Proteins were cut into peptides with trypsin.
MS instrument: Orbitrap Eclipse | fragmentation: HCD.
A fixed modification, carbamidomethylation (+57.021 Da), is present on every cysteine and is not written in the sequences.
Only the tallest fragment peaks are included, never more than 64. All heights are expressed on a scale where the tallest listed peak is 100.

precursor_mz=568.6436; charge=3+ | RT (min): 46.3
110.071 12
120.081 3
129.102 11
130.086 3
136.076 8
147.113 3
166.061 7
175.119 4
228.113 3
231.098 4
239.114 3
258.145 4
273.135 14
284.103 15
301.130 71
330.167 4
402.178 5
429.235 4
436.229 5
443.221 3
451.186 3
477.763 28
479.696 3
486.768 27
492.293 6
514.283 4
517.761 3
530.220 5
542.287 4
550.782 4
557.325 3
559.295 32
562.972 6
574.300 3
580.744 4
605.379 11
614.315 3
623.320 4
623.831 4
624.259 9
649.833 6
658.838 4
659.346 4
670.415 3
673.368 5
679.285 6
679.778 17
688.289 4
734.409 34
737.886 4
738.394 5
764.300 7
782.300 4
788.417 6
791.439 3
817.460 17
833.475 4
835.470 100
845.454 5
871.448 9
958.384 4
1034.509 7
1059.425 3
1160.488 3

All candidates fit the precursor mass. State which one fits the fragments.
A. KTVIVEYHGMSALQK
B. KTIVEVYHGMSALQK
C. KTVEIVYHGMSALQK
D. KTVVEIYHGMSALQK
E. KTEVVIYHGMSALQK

E - KTEVVIYHGMSALQK.

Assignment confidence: confident
Fragment matches: Imm-H at 110.071 | y(1)-H2O at 129.102 | y(1)-NH3 at 130.086 | Imm-Y at 136.076 | y(1) at 147.113 | y(2)-NH3 at 258.145 | y(8) 2+ at 436.229 | b(9) 2+ at 514.283 | y(9) 2+ at 517.761 | b(5) at 557.325 | p-NH3 3+ at 562.972 | y(10) 2+ at 574.300 | b(11)-H2O 2+ at 614.315 | b(11) 2+ at 623.320 | y(11) 2+ at 623.831 | b(12)-H2O 2+ at 649.833 | b(12) 2+ at 658.838 | y(6)-H2O at 659.346 | b(6) at 670.415 | y(12) 2+ at 673.368 | y(13) 2+ at 737.886 | y(13) 2+ isotope at 738.394 | y(14) 2+ at 788.417 | b(7) at 833.475 | y(8) at 871.448 | y(9) at 1034.509